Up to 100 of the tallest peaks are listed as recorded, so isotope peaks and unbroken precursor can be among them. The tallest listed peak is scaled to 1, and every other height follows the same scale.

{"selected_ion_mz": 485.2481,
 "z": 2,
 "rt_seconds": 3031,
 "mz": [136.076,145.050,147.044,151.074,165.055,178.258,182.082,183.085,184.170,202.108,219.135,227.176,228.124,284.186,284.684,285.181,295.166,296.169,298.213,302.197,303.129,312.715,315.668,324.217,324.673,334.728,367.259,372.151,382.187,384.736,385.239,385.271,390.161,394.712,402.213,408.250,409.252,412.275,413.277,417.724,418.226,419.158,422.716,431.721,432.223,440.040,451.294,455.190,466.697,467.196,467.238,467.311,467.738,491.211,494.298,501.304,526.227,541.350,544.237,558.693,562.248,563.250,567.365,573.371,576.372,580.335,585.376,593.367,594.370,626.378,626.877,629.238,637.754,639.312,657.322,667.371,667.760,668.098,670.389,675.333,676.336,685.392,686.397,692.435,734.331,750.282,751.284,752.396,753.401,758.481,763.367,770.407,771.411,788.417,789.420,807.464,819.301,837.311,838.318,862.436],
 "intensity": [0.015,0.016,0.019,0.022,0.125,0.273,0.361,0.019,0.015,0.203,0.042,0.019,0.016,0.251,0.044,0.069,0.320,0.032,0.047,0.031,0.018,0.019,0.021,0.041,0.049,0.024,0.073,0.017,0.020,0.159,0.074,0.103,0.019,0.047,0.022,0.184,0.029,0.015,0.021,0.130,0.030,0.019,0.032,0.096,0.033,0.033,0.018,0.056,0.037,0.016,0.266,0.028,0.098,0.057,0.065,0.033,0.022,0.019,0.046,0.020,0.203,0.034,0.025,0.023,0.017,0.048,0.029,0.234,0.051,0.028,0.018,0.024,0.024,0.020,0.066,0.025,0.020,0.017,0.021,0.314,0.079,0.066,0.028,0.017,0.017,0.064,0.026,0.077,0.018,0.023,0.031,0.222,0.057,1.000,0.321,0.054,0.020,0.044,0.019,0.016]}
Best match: ASGSSTALLY (99%)
Mods: none
Chemical formula: C42H68N10O16
Theoretical neutral mass: 968.4815 Da
Source protein: E3 ubiquitin-protein ligase TRIM33 (TRIM33, Q9UPN9)
Location: 421-430
Organism: Homo sapiens
Neutral mass: 968.482 Da
Fragment ions: b9 788.417 | y1 182.082 | b9 iso1 789.420 | y2 295.166 | b8 675.333 | b9-H2O 770.407 | b7 562.248 | y3 408.250 | b8 iso1 676.336 | b8-H2O 657.322 | b9-H2O iso1 771.411 | b6 491.211 | y5 580.335 | int ALL 298.213 | b7-H2O 544.237 | b7 iso1 563.250 | y2 iso1 296.169 | y3 iso1 409.252 | y6 667.371 | b5 390.161 | int LL 227.176 | y1 iso1 183.085 | b4 303.129 | b5-H2O 372.151 | imm(Y) 136.076

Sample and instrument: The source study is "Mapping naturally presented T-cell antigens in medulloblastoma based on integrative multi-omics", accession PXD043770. Species of origin: Homo sapiens. Recorded for this sample: material: brain tumor tissue; clinical group: medulloblastoma; extract: HLA class I immunoprecipitation (W6/32). No digest: the peptides were measured without adding a protease. Acquired on Orbitrap Fusion Lumos with CID.